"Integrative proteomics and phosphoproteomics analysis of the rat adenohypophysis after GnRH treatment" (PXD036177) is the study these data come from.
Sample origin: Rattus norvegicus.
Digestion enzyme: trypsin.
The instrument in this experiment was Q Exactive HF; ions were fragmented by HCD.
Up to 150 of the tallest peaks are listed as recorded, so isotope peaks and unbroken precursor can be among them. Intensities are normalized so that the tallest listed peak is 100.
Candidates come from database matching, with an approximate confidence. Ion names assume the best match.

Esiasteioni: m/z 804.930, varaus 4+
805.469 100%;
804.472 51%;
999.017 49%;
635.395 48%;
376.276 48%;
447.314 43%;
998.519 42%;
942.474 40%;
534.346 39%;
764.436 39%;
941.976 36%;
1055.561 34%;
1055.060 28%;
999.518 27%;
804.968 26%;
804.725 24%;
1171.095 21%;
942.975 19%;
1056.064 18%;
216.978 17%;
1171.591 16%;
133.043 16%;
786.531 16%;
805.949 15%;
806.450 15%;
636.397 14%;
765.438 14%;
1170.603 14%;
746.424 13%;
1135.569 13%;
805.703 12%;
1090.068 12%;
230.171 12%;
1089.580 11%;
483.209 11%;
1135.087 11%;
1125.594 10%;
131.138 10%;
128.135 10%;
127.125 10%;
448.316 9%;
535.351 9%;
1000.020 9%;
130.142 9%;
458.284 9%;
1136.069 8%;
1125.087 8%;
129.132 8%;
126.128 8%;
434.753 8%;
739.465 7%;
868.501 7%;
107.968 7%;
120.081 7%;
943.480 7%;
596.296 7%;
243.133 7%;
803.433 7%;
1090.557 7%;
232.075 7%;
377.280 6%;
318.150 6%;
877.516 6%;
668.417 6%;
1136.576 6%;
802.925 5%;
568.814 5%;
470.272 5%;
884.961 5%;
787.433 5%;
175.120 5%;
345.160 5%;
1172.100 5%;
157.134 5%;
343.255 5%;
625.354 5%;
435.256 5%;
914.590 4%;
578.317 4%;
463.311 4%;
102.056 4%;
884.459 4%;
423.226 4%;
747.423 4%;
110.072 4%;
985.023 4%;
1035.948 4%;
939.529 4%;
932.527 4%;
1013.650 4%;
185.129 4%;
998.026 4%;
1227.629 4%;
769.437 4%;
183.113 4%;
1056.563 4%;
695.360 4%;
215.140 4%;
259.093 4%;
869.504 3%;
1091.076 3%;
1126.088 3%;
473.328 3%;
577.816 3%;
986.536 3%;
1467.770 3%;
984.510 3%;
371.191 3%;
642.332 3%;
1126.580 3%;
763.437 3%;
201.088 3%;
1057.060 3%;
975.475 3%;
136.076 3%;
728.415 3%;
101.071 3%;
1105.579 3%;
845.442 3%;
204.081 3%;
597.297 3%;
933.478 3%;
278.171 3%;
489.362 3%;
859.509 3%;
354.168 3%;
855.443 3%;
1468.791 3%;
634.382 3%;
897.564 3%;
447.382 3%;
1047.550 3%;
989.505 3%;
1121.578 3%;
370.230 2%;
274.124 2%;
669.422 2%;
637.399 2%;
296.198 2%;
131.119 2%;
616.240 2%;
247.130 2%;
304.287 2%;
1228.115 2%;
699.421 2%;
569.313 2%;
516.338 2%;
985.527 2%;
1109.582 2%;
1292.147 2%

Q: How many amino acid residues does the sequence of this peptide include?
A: Number of residues: 25.

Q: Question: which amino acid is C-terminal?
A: Lysine (K)

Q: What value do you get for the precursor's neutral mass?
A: 3215.691 Da, where the mass equals 4 times (m/z − 1.00728).

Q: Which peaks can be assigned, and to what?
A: immonium Q 101.071; immonium E 102.056; immonium H 110.072; reporter 126.128; reporter 127.125; reporter 128.135; reporter 129.132; reporter 130.142; reporter 131.138; immonium C(cam) 133.043; immonium Y 136.076; int LA-CO 157.134; int LA 185.129; int AE 201.088; int C(+57.02)A-CO 204.081; int IE-CO 215.140; tag ion 230.171; int C(+57.02)A 232.075; int IE 243.133; int LC(+57.02) 274.124; int LC(+57.02)A 345.160; y1 376.276; y1 13C 377.280; y2 447.314; y2 13C 448.316; b2 458.284; y3-H2O 516.338; y3 534.346; y3 13C 535.351; y4 635.395; y4 13C 636.397; y4 13C2 637.399; b4 668.417; b4 13C 669.422; b5 739.465; y5-H2O 746.424; y5-H2O 13C 747.423; y5 764.436; y5 13C 765.438; b13 2+ 802.925; b13 2+ 13C 803.433; y6-H2O 859.509; b6 868.501; b6 13C 869.504; y6 877.516; b14 2+ 884.459; b14 2+ 13C 884.961; b7 939.529; b15 2+ 941.976; b15 2+ 13C 942.474; b15 2+ 13C2 942.975; b15 2+ 13C3 943.480; b16-H2O 2+ 989.505; b16 2+ 998.519; b16 2+ 13C 999.017; b16 2+ 13C2 999.518; b16 2+ 13C3 1000.020; b17 2+ 1055.060; b17 2+ 13C 1055.561; b17 2+ 13C2 1056.064; b17 2+ 13C3 1056.563; b18 2+ 1135.087; b19 2+ 1170.603; b19 2+ 13C 1171.095; b19 2+ 13C2 1171.591; b19 2+ 13C3 1172.100

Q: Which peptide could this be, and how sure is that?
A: {"(+229.16)-EVPLAEAQSLAEHYDILC(+57.02)AIETSAK(+229.16)": "99%"}

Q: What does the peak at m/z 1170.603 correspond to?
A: For m/z 1170.603, the assignment is b19 2+: the first 19 residues (EVPLAEAQSLAEHYDILCA), charge 2+.